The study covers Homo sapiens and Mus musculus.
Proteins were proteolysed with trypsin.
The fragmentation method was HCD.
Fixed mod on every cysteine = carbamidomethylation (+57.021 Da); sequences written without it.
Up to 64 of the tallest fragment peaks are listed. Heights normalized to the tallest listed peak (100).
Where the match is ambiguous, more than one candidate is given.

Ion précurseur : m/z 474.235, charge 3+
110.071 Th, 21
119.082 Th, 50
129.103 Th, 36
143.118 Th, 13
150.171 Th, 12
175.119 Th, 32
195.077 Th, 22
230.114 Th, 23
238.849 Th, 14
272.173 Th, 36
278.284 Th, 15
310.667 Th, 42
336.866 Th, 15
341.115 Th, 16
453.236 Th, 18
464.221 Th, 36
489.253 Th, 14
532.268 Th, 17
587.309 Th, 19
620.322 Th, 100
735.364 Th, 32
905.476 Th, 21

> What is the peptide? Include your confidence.
TQQSAGIDPNHPR (near certain)

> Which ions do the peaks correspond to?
{"y1": 175.119, "y2": 272.173, "y5": 620.322, "y5++": 310.667, "y6": 735.364, "y8++": 453.236, "y10++": 532.268, "b2": 230.114, "imm H": 110.071}

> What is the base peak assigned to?
The m/z 620.322 peak is y5, meaning the last 5 residues (PNHPR), charge 1+.